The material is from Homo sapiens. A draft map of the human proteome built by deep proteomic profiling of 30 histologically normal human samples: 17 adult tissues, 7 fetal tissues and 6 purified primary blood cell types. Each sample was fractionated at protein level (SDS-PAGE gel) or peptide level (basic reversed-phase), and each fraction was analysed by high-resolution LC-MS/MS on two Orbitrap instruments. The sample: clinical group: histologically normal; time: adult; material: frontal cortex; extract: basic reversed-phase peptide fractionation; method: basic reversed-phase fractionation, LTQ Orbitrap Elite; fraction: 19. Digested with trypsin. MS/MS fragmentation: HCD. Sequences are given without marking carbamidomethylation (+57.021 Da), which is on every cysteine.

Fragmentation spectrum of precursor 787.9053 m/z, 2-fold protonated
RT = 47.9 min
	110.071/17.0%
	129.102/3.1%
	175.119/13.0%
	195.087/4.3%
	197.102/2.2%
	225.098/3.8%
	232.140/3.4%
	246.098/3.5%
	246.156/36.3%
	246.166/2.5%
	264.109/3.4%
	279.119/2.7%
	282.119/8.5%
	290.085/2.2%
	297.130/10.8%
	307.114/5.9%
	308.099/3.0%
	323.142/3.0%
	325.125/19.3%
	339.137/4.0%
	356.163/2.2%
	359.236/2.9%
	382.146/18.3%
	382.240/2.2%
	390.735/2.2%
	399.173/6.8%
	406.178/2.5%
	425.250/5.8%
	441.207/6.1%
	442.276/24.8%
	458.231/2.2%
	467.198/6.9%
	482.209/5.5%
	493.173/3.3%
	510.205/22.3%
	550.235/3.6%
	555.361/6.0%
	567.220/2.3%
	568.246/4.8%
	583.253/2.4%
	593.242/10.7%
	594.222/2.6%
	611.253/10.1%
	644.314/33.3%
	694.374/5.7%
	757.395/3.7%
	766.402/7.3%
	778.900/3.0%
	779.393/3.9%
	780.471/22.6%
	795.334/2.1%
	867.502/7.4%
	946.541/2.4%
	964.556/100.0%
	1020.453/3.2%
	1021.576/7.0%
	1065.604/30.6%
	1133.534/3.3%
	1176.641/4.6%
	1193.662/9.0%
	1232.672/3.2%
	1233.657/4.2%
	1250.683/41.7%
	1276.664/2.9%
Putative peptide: [+43.0058]-GSHGQTPSPGALPLGR
Certainty: very high, 99%
Precursor error: -0.0 ppm; Organism: Homo sapiens; Precursor neutral mass: 1573.796 Da
Fragment ions:
	110.071/17.0% Imm-H
	129.102/3.1% ?
	175.119/13.0% y1+
	195.087/4.3% HG internal
	197.102/2.2% SH-CO internal
	225.098/3.8% SH internal
	232.140/3.4% y2+
	246.098/3.5% ?
	246.156/36.3% ?
	246.166/2.5% ?
	264.109/3.4% SHG-H2O internal
	279.119/2.7% ?
	282.119/8.5% SHG internal
	290.085/2.2% ?
	297.130/10.8% a3+
	307.114/5.9% b3-H2O+
	308.099/3.0% ?
	323.142/3.0% ?
	325.125/19.3% b3+
	339.137/4.0% ?
	356.163/2.2% ?
	359.236/2.9% ?
	382.146/18.3% b4+
	382.240/2.2% ?
	390.735/2.2% y8++
	399.173/6.8% ?
	406.178/2.5% ?
	425.250/5.8% y4-NH3+
	441.207/6.1% ?
	442.276/24.8% y4+
	458.231/2.2% ?
	467.198/6.9% ?
	482.209/5.5% a5+
	493.173/3.3% b5-NH3+
	510.205/22.3% b5+
	550.235/3.6% ?
	555.361/6.0% y5+
	567.220/2.3% ?
	568.246/4.8% ?
	583.253/2.4% ?
	593.242/10.7% b6-H2O+
	594.222/2.6% b6-NH3+
	611.253/10.1% b6+
	644.314/33.3% ?
	694.374/5.7% y14++
	757.395/3.7% ?
	766.402/7.3% ?
	778.900/3.0% precursor-H2O++
	779.393/3.9% precursor-NH3++
	780.471/22.6% y8+
	795.334/2.1% b8+
	867.502/7.4% y9+
	946.541/2.4% y10-H2O+
	964.556/100.0% y10+
	1020.453/3.2% b11+
	1021.576/7.0% ?
	1065.604/30.6% y11+
	1133.534/3.3% b12+
	1176.641/4.6% y12-NH3+
	1193.662/9.0% y12+
	1232.672/3.2% y13-H2O+
	1233.657/4.2% y13-NH3+
	1250.683/41.7% y13+
	1276.664/2.9% ?